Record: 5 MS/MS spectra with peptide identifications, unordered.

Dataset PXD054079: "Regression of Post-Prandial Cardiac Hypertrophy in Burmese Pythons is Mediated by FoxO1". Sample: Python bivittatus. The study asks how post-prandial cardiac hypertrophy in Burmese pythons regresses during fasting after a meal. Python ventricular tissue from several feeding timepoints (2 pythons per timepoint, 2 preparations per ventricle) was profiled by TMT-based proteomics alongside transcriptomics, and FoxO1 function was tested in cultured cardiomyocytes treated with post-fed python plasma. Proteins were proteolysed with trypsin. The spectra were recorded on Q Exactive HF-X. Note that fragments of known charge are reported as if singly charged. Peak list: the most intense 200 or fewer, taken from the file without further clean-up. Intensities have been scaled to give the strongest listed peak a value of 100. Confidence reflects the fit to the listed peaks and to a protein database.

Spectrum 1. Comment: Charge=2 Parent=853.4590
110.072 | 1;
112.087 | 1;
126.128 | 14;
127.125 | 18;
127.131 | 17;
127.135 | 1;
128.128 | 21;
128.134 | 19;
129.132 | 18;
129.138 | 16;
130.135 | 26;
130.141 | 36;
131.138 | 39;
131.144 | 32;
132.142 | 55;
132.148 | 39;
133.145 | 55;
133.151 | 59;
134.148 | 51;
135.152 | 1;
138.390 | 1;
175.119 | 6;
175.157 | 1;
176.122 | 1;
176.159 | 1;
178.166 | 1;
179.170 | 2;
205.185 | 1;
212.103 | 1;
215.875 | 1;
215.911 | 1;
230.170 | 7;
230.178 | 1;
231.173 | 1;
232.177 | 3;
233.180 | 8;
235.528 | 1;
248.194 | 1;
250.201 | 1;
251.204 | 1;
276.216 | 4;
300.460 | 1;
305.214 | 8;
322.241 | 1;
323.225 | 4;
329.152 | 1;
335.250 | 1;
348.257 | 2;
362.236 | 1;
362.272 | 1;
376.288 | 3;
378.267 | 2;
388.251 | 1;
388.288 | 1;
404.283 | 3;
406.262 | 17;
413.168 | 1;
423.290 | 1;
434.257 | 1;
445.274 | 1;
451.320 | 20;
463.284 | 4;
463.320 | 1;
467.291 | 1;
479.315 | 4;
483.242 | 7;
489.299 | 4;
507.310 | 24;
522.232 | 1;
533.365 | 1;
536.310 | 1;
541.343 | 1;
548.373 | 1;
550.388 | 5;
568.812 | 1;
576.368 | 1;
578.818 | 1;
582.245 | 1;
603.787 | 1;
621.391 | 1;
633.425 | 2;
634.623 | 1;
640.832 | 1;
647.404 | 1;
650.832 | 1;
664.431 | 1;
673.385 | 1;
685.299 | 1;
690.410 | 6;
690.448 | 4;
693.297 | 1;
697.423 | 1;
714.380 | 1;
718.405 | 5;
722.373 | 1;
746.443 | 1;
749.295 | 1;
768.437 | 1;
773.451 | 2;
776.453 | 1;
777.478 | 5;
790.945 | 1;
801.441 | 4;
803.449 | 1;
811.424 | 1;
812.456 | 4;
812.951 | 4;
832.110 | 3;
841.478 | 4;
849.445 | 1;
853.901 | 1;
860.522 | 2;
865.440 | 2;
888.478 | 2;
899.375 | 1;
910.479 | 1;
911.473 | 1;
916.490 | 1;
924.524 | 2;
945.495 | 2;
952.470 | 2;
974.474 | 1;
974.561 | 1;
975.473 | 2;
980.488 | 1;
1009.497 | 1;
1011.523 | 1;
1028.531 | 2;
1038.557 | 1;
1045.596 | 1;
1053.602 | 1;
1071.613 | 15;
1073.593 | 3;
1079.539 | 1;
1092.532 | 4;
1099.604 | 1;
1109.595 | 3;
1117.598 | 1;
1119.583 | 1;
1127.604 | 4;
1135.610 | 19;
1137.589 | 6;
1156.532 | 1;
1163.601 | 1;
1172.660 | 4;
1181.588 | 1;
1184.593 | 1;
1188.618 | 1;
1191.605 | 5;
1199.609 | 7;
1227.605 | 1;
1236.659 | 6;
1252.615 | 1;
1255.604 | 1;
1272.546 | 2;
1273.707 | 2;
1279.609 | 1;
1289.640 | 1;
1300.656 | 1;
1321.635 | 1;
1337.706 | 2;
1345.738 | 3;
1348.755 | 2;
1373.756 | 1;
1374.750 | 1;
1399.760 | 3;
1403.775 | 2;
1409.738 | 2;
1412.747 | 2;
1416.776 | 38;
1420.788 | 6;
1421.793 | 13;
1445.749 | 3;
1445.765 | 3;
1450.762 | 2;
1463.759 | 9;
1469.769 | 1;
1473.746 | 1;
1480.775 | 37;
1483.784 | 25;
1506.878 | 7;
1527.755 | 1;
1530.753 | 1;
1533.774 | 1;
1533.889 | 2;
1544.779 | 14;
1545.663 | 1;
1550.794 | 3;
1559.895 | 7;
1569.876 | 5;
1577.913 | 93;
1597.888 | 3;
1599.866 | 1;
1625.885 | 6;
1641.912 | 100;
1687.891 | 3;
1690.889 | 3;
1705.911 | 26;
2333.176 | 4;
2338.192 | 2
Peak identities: 451.320 (y1), 550.388 (y2), 697.423 (y3), 841.478 (y5), 1199.609 (y8), 1300.656 (y9), 650.832 (y9++), 406.262 (b1), 507.310 (b2), 718.405 (b4), 865.440 (b5), 952.470 (b6), 1009.497 (b7), 1156.532 (b8), 1255.604 (b9), 533.365 (y2-NH3), 633.425 (y3-CH4SO), 690.448 (y4-CH4SO), 777.478 (y5-CH4SO), 1038.557 (y7-CH4SO), 1135.610 (y8-CH4SO), 1181.588 (y8-H2O), 1236.659 (y9-CH4SO), 489.299 (b2-H2O), 801.441 (b5-CH4SO), 888.478 (b6-CH4SO), 945.495 (b7-CH4SO), 1092.532 (b8-CH4SO), 1191.605 (b9-CH4SO), 378.267 (a1), 479.315 (a2), 576.368 (a3), 690.410 (a4), 1227.605 (a9), 1705.911 (p), 305.214 (intact tag), 126.128 (tag reporter), 127.125 (tag reporter), 127.131 (tag reporter), 127.135 (tag reporter), 128.128 (tag reporter), 128.134 (tag reporter), 129.132 (tag reporter), 129.138 (tag reporter), 130.135 (tag reporter), 130.141 (tag reporter), 131.138 (tag reporter), 131.144 (tag reporter), 132.142 (tag reporter), 132.148 (tag reporter), 133.145 (tag reporter), 133.151 (tag reporter), 134.148 (tag reporter), 135.152 (tag reporter)
Putative peptide: (+304.21)-TTPNM(+15.99)SGM(+15.99)VK(+304.21)
Certainty: 0.90
Cleavages seen: 8 of 9
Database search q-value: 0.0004
Protein match: Obscurin-like protein 1 (OBSL1, A0A9F2R4A6)
Observed mass: 1704.903 Da
Order not shown by the fragments: P3-N4

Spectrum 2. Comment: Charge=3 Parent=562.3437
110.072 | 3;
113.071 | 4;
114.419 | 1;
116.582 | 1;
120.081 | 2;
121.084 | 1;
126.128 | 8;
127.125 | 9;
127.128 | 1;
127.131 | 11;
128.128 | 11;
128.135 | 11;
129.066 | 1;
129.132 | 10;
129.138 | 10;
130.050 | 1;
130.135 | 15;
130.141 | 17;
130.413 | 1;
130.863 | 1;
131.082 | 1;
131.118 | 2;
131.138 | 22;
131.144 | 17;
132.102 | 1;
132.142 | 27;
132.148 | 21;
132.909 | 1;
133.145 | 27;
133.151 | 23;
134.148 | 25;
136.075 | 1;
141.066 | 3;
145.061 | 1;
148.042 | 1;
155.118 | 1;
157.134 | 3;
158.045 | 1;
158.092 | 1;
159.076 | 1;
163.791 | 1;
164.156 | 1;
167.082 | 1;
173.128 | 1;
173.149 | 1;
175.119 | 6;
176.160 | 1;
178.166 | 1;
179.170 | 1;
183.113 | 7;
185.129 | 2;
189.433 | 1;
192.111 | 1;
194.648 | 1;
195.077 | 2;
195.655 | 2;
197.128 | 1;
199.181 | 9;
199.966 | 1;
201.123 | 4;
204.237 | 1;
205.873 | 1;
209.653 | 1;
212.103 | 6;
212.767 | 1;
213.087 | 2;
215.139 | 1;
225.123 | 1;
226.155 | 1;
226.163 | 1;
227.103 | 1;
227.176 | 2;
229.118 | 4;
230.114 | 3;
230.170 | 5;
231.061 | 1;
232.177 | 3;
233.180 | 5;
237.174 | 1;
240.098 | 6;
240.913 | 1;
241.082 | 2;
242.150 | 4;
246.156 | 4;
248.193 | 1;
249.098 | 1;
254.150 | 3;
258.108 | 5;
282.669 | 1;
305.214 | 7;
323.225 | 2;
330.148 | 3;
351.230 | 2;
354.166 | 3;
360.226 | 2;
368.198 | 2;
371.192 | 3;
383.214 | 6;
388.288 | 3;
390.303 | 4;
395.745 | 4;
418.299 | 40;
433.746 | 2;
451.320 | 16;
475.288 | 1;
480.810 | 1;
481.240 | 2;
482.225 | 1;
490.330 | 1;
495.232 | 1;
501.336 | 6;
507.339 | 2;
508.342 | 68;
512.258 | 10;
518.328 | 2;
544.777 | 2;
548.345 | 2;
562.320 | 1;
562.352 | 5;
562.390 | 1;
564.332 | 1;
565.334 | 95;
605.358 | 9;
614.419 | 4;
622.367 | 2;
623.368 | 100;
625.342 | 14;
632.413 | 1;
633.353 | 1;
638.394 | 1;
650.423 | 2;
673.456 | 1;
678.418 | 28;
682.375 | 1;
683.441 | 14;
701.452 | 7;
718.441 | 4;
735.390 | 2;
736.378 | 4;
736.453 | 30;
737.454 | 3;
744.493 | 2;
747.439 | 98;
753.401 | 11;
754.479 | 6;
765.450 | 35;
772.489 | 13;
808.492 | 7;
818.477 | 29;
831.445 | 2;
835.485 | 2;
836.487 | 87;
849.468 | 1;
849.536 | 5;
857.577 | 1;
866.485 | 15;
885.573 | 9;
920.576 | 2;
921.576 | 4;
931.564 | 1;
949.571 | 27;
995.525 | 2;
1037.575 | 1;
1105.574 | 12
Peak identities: 451.320 (y1), 226.163 (y1++), 508.342 (y2), 623.368 (y3), 736.453 (y4), 849.536 (y5), 920.576 (y6), 418.299 (b1), 565.334 (b2), 678.418 (b3), 765.450 (b4), 836.487 (b5), 949.571 (b6), 490.330 (y2-H2O), 605.358 (y3-H2O), 718.441 (y4-H2O), 501.336 (b2-CH4SO), 614.419 (b3-CH4SO), 701.452 (b4-CH4SO), 747.439 (b4-H2O), 772.489 (b5-CH4SO), 818.477 (b5-H2O), 885.573 (b6-CH4SO), 931.564 (b6-H2O), 390.303 (a1), 650.423 (a3), 737.454 (a4), 808.492 (a5), 921.576 (a6), 131.082 (int. SA-CO), 141.066 (int. SA-H2O), 157.134 (int. AL-CO), 159.076 (int. SA), 173.128 (int. LS-CO), 183.113 (int. LS-H2O), 185.129 (int. AL), 199.181 (int. LI-CO), 201.123 (int. LS), 227.176 (int. LI), 229.118 (int. ID), 305.214 (intact tag), 126.128 (tag reporter), 127.125 (tag reporter), 127.128 (tag reporter), 127.131 (tag reporter), 128.128 (tag reporter), 128.135 (tag reporter), 129.132 (tag reporter), 129.138 (tag reporter), 130.135 (tag reporter), 130.141 (tag reporter), 131.138 (tag reporter), 131.144 (tag reporter), 132.142 (tag reporter), 132.148 (tag reporter), 133.145 (tag reporter), 133.151 (tag reporter), 134.148 (tag reporter)
Putative peptide: (+304.21)-IM(+15.99)LSALIDGK(+304.21)
Certainty: 0.99
Cleavages seen: 9 of 9
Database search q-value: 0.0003
Protein match: Non-selective voltage-gated ion channel VDAC2 (VDAC2, A0A9F2WI89)
Observed mass: 1684.009 Da
Order not shown by the fragments: none

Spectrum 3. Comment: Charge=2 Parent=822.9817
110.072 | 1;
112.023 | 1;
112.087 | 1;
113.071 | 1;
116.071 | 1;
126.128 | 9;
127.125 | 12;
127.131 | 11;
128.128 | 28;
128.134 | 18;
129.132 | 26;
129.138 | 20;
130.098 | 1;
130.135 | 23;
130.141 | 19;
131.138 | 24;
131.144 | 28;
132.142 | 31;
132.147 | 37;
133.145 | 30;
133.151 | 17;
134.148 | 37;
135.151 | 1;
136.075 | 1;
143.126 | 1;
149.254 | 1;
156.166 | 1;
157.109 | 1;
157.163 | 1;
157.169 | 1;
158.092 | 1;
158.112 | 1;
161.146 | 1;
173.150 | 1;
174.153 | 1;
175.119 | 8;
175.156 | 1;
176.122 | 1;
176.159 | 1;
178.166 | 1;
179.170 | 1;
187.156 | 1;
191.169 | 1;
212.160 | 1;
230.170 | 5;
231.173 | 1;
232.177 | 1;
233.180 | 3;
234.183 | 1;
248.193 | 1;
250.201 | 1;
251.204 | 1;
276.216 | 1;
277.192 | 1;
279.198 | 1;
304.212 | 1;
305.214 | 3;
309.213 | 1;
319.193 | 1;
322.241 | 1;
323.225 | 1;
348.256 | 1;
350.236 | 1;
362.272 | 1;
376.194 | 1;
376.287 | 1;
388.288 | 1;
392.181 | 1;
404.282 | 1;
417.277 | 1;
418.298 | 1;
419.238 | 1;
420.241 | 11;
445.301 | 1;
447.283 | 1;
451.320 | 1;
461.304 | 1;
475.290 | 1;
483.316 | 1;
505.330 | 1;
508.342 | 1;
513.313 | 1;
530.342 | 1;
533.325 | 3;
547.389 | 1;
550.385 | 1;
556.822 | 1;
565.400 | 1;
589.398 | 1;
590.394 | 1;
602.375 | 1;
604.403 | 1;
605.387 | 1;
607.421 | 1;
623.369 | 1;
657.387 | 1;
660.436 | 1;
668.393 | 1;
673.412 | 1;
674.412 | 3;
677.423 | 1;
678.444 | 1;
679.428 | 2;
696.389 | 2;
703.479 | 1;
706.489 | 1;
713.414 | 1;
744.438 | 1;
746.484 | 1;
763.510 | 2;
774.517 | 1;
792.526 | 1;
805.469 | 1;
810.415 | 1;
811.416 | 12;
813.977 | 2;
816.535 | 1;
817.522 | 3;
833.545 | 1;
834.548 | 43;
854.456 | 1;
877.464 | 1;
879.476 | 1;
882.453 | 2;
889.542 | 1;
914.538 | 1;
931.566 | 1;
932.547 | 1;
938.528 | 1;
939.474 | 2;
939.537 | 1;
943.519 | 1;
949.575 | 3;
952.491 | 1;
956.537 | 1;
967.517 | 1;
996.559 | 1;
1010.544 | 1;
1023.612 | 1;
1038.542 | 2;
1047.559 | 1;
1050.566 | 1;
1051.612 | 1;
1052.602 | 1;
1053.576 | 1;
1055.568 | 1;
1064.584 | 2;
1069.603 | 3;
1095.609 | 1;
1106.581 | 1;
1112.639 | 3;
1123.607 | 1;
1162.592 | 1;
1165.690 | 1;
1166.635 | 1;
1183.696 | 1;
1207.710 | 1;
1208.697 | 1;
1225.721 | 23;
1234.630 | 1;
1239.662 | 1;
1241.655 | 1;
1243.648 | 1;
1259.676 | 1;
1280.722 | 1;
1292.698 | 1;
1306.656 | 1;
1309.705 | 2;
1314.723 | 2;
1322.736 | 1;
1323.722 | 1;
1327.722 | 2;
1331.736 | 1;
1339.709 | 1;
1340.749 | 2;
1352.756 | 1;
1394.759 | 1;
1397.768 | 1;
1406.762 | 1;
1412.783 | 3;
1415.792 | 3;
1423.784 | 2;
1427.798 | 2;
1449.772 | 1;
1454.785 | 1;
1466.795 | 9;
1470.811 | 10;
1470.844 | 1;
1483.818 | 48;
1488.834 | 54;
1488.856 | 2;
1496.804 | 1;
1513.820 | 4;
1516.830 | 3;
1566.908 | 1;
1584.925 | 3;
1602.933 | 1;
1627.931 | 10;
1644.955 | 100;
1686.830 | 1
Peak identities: 175.119 (y1), 607.421 (y2), 706.489 (y3), 763.510 (y4), 834.548 (y5), 949.575 (y6), 475.290 (y6++), 1112.639 (y7), 556.822 (y7++), 1225.721 (y8), 420.241 (b1), 533.325 (b2), 696.389 (b3), 811.416 (b4), 882.453 (b5), 939.474 (b6), 1038.542 (b7), 1470.844 (b8), 157.109 (y1-H2O), 158.092 (y1-NH3), 590.394 (y2-NH3), 746.484 (y4-NH3), 817.522 (y5-NH3), 931.566 (y6-H2O), 932.547 (y6-NH3), 1095.609 (y7-NH3), 1207.710 (y8-H2O), 1208.697 (y8-NH3), 505.330 (a2), 668.393 (a3), 854.456 (a5), 1010.544 (a7), 813.977 (p-H2O++), 1644.955 (p), 392.181 (int. LYD), 589.398 (int. GVK(+304.21)), 660.436 (int. AGVK(+304.21)), 112.087 (imm. R-NH3), 136.075 (imm. Y), 305.214 (intact tag), 126.128 (tag reporter), 127.125 (tag reporter), 127.131 (tag reporter), 128.128 (tag reporter), 128.134 (tag reporter), 129.132 (tag reporter), 129.138 (tag reporter), 130.135 (tag reporter), 130.141 (tag reporter), 131.138 (tag reporter), 131.144 (tag reporter), 132.142 (tag reporter), 132.147 (tag reporter), 133.145 (tag reporter), 133.151 (tag reporter), 134.148 (tag reporter), 135.151 (tag reporter), 176.122 (y1 M+1)
Putative peptide: (+304.21)-DLYDAGVK(+304.21)R
Certainty: 0.99
Cleavages seen: 8 of 8
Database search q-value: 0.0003
Protein match: Annexin (ANXA2, A0A9F2WG30)
Observed mass: 1643.949 Da
Order not shown by the fragments: none

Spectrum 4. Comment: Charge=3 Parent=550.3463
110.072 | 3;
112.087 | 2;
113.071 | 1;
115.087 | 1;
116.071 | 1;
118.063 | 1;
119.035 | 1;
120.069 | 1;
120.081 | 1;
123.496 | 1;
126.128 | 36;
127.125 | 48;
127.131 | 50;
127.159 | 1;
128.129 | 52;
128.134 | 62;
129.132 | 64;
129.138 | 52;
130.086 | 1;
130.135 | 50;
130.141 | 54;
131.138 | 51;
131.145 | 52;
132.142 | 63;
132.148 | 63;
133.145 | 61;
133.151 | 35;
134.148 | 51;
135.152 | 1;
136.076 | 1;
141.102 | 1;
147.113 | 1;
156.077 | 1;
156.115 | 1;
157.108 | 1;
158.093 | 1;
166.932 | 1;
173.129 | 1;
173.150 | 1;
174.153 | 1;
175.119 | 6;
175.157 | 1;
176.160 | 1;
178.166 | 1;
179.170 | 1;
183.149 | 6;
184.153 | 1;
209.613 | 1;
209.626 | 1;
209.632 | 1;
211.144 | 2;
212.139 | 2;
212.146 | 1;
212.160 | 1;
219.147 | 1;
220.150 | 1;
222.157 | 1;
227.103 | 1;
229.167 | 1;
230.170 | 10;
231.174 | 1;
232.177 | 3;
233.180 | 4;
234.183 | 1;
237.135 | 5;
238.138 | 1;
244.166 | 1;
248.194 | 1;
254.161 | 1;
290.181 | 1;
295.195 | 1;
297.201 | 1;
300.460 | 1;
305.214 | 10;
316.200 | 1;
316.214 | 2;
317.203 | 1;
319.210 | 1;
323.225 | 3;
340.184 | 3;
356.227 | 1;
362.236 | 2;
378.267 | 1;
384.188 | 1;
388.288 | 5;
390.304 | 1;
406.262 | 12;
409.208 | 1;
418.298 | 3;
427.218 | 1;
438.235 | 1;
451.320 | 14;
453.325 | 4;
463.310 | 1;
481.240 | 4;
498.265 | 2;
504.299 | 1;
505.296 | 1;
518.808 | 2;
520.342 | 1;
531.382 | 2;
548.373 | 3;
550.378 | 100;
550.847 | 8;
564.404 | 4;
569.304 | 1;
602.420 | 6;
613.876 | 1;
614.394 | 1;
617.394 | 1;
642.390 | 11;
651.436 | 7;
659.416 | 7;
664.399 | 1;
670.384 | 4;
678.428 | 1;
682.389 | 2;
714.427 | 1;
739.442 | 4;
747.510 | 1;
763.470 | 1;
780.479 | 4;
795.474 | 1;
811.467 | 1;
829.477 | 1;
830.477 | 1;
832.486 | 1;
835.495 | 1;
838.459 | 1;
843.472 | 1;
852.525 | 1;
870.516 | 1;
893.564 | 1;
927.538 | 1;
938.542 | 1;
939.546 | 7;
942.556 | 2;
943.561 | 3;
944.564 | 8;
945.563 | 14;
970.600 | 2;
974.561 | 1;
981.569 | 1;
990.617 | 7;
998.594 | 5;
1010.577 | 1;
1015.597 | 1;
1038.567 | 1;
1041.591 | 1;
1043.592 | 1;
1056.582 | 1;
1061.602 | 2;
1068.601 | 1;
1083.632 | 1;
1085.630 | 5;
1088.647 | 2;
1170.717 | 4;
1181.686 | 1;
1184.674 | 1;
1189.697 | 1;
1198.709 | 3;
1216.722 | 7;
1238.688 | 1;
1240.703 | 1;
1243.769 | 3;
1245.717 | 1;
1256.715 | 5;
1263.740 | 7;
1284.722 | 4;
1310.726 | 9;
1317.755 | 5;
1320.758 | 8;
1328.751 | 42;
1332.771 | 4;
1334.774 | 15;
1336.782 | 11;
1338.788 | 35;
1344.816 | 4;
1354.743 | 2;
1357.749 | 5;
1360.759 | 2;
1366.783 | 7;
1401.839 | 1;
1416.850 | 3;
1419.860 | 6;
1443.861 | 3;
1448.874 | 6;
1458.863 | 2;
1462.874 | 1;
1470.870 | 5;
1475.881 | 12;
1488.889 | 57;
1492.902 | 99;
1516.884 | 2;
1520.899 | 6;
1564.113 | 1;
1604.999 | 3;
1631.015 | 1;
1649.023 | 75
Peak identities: 451.320 (y1), 564.404 (y2), 651.436 (y3), 780.479 (y4), 893.564 (y5), 990.617 (y6), 1243.769 (y8), 406.262 (b1), 659.416 (b3), 998.594 (b6), 1085.630 (b7), 1198.709 (b8), 613.876 (y8-NH3++), 642.390 (b3-NH3), 739.442 (b4-NH3), 852.525 (b5-NH3), 981.569 (b6-NH3), 1068.601 (b7-NH3), 1181.686 (b8-NH3), 378.267 (a1), 970.600 (a6), 1170.717 (a8), 1649.023 (p), 112.087 (imm. R-NH3), 305.214 (intact tag), 126.128 (tag reporter), 127.125 (tag reporter), 127.131 (tag reporter), 128.129 (tag reporter), 128.134 (tag reporter), 129.132 (tag reporter), 129.138 (tag reporter), 130.135 (tag reporter), 130.141 (tag reporter), 131.138 (tag reporter), 131.145 (tag reporter), 132.142 (tag reporter), 132.148 (tag reporter), 133.145 (tag reporter), 133.151 (tag reporter), 134.148 (tag reporter), 135.152 (tag reporter)
Putative peptide: (+304.21)-TPRPIESLK(+304.21)
Certainty: 0.90
Cleavages seen: 7 of 8
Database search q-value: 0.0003
Protein match: Titin (TTN, A0A9F5I8Y1)
Observed mass: 1648.017 Da
Order not shown by the fragments: P2-R3

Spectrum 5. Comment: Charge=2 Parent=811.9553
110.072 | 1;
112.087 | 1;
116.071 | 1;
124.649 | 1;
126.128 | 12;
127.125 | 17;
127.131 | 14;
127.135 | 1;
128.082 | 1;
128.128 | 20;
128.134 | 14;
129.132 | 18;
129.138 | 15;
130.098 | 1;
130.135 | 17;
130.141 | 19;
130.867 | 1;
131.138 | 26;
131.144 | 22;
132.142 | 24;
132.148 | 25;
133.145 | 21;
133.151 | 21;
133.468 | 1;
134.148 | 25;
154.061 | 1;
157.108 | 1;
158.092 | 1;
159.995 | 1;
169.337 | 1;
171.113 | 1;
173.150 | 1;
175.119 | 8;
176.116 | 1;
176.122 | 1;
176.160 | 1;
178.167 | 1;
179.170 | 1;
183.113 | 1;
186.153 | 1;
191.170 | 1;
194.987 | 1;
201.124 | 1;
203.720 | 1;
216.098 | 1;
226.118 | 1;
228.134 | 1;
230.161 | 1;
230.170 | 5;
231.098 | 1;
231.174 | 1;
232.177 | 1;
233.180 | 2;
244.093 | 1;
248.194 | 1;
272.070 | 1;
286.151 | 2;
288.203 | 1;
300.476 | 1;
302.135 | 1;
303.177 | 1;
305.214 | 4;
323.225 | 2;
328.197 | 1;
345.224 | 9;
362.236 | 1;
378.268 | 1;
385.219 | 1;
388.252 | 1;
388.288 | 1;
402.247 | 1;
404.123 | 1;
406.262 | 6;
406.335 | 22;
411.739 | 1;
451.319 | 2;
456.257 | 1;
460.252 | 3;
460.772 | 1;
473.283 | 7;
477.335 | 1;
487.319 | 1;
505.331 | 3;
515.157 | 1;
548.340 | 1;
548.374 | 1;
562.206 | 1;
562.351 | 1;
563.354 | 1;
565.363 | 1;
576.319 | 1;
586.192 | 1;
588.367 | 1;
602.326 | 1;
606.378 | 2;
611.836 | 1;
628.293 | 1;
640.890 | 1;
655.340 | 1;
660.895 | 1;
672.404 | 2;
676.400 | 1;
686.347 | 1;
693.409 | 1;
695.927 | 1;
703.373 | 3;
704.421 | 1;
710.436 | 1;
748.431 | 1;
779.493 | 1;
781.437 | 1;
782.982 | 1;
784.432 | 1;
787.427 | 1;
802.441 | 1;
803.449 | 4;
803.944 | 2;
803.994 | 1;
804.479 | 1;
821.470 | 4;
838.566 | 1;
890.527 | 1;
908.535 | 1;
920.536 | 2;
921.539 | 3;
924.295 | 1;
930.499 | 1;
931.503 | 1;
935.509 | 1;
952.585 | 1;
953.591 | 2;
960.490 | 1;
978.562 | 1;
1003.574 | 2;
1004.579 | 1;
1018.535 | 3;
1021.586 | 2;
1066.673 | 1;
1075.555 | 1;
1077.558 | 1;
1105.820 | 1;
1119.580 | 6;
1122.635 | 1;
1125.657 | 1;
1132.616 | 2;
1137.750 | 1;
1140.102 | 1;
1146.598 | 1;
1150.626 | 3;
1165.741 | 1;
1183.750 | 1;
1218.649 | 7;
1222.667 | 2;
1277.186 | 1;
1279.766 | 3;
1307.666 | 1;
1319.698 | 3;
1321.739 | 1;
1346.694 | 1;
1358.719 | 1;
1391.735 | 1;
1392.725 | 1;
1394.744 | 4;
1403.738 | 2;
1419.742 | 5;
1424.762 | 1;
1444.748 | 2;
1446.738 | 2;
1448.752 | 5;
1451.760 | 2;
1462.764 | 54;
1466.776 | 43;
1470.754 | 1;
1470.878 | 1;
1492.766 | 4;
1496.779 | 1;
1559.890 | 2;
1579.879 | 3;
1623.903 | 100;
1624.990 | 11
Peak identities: 175.119 (y1), 303.177 (y2), 402.247 (y3), 473.283 (y4), 602.326 (y5), 703.373 (y6), 802.441 (y7), 930.499 (y8), 406.262 (b1), 505.331 (b2), 606.378 (b3), 693.409 (b4), 821.470 (b5), 920.536 (b6), 1021.586 (b7), 1150.626 (b8), 157.108 (y1-H2O), 158.092 (y1-NH3), 286.151 (y2-NH3), 385.219 (y3-NH3), 456.257 (y4-NH3), 686.347 (y6-NH3), 784.432 (y7-H2O), 487.319 (b2-H2O), 588.367 (b3-H2O), 1003.574 (b7-H2O), 1132.616 (b8-H2O), 378.268 (a1), 477.335 (a2), 1122.635 (a8), 803.449 (p-NH3++), 112.087 (imm. R-NH3), 305.214 (intact tag), 126.128 (tag reporter), 127.125 (tag reporter), 127.131 (tag reporter), 127.135 (tag reporter), 128.128 (tag reporter), 128.134 (tag reporter), 129.132 (tag reporter), 129.138 (tag reporter), 130.135 (tag reporter), 130.141 (tag reporter), 131.138 (tag reporter), 131.144 (tag reporter), 132.142 (tag reporter), 132.148 (tag reporter), 133.145 (tag reporter), 133.151 (tag reporter), 134.148 (tag reporter), 176.122 (y1 M+1), 803.944 (p-NH3++ M+1), 1004.579 (b7-H2O M+1)
Putative peptide: (+304.21)-TVTSQVTEAVQR
Certainty: 0.90
Cleavages seen: 11 of 11
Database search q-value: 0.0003
Protein match: Autophagy-related protein 11-like (LOC103051993, A0A9F2R766)
Observed mass: 1621.896 Da
Order not shown by the fragments: none